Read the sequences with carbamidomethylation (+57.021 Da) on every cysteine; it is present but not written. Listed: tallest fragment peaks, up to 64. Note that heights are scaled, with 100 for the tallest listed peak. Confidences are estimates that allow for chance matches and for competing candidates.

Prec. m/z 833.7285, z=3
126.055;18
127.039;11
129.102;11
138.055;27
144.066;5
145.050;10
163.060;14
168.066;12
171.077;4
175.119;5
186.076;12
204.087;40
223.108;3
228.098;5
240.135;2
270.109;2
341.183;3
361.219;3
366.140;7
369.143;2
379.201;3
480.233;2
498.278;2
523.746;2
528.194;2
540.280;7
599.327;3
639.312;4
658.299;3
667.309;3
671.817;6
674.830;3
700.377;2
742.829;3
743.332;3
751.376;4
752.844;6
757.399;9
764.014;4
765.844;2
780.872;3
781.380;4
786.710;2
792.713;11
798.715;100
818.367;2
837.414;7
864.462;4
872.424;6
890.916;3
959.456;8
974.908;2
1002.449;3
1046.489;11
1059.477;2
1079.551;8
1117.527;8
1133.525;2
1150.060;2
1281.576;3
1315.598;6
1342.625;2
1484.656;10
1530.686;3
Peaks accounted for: -
Peptide matches: unknown
Precursor neutral mass: 2498.164 Da

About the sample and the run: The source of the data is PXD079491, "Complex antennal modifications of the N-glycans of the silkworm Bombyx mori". Source organism: Bombyx mori. The study characterises the N-glycome and N-glycoproteome of the silkworm Bombyx mori larvae and pupae, including virus-susceptible and virus-resistant strains, and finds glucuronylated and phosphorylcholine-modified glycans. The deposited run is a HILIC-enriched tryptic glycopeptide sample used to identify which proteins carry these glycans. The sample: extract: HILIC glycopeptide enrichment, trypsin in-solution digest. The protease used was trypsin. Instrument: Q Exactive HF (fragmentation by HCD).